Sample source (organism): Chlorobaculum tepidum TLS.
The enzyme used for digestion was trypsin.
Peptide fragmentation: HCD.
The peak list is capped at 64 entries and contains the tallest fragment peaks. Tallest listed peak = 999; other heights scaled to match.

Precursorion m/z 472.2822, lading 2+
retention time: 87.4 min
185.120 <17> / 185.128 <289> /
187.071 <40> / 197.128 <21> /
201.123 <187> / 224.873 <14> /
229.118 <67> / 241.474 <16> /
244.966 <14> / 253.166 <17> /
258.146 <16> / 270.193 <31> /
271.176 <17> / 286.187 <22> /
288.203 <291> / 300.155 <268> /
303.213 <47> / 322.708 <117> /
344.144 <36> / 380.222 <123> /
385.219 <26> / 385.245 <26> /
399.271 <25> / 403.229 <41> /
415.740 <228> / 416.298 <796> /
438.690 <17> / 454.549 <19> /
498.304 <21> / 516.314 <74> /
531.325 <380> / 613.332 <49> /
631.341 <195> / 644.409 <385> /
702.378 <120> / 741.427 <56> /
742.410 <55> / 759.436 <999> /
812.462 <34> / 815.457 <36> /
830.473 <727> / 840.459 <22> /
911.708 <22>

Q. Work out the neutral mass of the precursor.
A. 942.550 Da, obtained as 2 × (m/z − 1.00728).

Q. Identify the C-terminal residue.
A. K, lysine.

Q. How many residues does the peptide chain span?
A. Length: 8 residues.

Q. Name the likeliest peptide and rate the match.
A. LADLDLRK (confidence 99%)

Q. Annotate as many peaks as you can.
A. 185.128 b_2, 187.071 int(AD), 201.123 int(DL-28), 229.118 int(DL), 270.193 int(LR), 286.187 y_2-17, 300.155 b_3, 303.213 y_2, 322.708 y_5(2+), 344.144 int(DLD), 380.222 y_6(2+), 385.219 int(DLR), 399.271 y_3-17, 415.740 y_7(2+), 416.298 y_3, 498.304 int(LDLR), 531.325 y_4, 644.409 y_5, 741.427 y_6-18, 742.410 y_6-17, 759.436 y_6, 812.462 y_7-18, 830.473 y_7

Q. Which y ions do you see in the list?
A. y2, y3, y4, y5, y6 and y7.

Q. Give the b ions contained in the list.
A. b2 and b3.

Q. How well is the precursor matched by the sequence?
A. Theoretical m/z 472.2822; mass error 0.0 ppm.